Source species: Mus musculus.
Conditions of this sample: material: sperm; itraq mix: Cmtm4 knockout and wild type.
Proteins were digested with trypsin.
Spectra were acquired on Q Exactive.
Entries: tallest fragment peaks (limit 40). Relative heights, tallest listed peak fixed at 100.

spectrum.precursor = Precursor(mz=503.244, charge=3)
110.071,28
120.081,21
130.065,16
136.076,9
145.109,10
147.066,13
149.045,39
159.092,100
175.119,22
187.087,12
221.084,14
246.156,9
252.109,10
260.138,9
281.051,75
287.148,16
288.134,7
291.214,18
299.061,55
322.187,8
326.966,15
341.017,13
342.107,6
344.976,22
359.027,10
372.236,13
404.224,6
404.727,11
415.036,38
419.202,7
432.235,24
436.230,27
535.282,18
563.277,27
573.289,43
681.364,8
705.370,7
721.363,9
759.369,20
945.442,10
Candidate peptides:
  [iTRAQ4plex]-TWMWWHNFR - 99%
Mods: an iTRAQ 4-plex tag on the N-terminus | Monoisotopic mass: 1506.7101 Da | Share of listed intensity explained: 48% | Backbone bonds with an ion: 8 of 8 | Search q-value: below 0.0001 | Protein: Protein arginine N-methyltransferase 5 (Prmt5, Q8CIG8) | Residues: 185-193 | Precursor neutral mass: 1506.710 Da
Explained peaks: 110.071 -> immonium H; 120.081 -> immonium F; 145.109 -> tag ion; 159.092 -> immonium W; 175.119 -> y1; 246.156 -> b1; 252.109 -> internal HN; 287.148 -> y4++; 322.187 -> y2; 419.202 -> y3-NH3; 432.235 -> b2; 436.230 -> y3; 535.282 -> a3; 563.277 -> b3; 573.289 -> y4; 759.369 -> y5; 945.442 -> y6